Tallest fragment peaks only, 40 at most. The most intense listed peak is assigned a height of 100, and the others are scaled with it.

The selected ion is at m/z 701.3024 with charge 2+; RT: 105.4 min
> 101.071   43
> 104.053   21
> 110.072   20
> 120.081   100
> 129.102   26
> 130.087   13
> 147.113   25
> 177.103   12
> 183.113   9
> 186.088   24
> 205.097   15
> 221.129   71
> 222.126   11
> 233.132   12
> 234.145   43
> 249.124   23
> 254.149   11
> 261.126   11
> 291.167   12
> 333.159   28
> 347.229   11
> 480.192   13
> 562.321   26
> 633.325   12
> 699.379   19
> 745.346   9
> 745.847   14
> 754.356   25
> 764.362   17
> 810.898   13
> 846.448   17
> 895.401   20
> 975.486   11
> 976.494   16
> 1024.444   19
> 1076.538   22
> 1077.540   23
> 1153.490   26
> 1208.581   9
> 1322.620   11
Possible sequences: {"TFEEMMENVGSK": "99%"}
Explained intensity: 49%
Bonds covered: 8 of 11
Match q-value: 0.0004
Protein: Thiosulfate sulfurtransferase (TST, F1NDP5)
Location: 164-175
Stretches of unproven order: T1-F2, E7-V9
Assignments: imm. F (120.081); a2 (221.129); y2 (234.145); y1-H2O (129.102); y10 (1153.490); y1 (147.113); b2 (249.124); imm. M (104.053); y8 (895.401); y9 (1024.444); y7 (764.362); y1-NH3 (130.087); y3 (291.167); y6 (633.325)
Looks chimeric with: FGQM[+15.9949]LGQNMTEFHSQISK (3+), giving b2 (205.097); b3 (333.159); y3 (347.229); b4 (480.192); y5 (562.321); y6 (699.379); y7 (846.448); y8 (975.486); y9 (1076.538)

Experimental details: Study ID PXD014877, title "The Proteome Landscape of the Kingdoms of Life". Conditions of this sample: organism: Gallus gallus; fraction: high-pH fraction 7. Digestion was done with trypsin. These are HCD spectra acquired on Q Exactive.